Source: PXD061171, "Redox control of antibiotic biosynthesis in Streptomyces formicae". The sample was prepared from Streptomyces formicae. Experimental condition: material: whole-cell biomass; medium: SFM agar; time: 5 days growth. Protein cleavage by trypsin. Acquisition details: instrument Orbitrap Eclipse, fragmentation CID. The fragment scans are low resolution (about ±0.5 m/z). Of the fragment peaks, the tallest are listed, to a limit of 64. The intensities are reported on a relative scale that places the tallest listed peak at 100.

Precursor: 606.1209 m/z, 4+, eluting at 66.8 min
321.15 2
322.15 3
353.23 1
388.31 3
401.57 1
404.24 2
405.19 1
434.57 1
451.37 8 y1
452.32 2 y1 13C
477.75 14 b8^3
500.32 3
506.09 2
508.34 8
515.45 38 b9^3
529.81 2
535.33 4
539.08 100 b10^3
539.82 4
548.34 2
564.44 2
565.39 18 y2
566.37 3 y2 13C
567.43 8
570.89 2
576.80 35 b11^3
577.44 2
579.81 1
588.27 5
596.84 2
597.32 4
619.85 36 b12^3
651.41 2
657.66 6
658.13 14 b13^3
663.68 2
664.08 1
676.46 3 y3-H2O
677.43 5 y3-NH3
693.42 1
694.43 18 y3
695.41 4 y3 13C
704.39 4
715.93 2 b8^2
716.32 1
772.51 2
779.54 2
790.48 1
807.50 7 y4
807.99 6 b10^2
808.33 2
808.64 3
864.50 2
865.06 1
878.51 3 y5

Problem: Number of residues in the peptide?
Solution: Length: 14 residues.

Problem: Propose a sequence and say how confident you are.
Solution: [TMTpro]-K[TMTpro]LSAGHVELAIENK[TMTpro]
Reliability: firm

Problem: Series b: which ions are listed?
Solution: b8, b9, b10, b11, b12 and b13.

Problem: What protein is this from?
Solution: Ferrous iron transport periplasmic protein EfeO, contains peptidase-M75 domain and (Frequently) cupredoxin-like domain (KY5_2273, A0A291Q6D4), residues 56 to 69.

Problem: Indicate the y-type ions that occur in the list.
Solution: y1, y2, y3, y4 and y5.